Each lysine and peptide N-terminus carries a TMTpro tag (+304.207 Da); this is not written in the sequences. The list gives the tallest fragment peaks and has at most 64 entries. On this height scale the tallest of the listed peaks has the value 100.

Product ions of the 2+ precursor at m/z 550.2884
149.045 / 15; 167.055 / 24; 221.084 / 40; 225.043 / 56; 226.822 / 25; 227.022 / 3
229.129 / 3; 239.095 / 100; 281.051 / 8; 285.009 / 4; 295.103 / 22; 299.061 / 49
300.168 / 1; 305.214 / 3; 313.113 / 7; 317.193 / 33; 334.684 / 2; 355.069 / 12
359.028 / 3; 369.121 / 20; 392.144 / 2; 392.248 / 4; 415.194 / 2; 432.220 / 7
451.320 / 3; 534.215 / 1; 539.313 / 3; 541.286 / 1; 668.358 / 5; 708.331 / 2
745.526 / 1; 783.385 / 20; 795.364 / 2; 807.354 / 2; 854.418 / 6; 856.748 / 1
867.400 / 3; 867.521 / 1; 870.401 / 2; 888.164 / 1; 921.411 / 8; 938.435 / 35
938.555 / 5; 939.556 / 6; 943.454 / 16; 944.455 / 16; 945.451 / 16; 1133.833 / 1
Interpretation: SFEDAAR
Confidence in the match: highly likely
Runners-up: -
Modifications: only the fixed ones
Elemental formula: C41[13C]7H75N11[15N]2O16
Calculated monoisotopic mass: 1098.5630 Da
Precursor mass error: -0.7 ppm
Share of listed intensity explained: 15%
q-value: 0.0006
Source protein: Spermidine/putrescine transport system permease protein (potC, Q6MN42)
Position in protein: 161-167
Taxon: Bdellovibrio bacteriovorus
Observed mass: 1098.562 Da
Residues whose order the peaks leave open: A6-R7
Fragment ions: y3 317.193 | y4 432.220 | y6 708.331 | b1 392.248 | b2 539.313 | b3 668.358 | b4 783.385 | b5 854.418 | y2-NH3 229.129 | y3-NH3 300.168 | y4-NH3 415.194 | p-H2O++ 541.286 | cleaved tag 305.214

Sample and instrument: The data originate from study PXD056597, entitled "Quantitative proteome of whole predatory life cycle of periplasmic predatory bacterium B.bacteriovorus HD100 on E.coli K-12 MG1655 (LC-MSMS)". This one is from Bdellovibrio bacteriovorus HD100. Sample conditions: strain: HD100 and K-12 MG1655; material: cell pellet; genotype: wild type; medium: Ca/HEPES buffer. enzyme=trypsin. For these measurements the instrument was Orbitrap Fusion Lumos.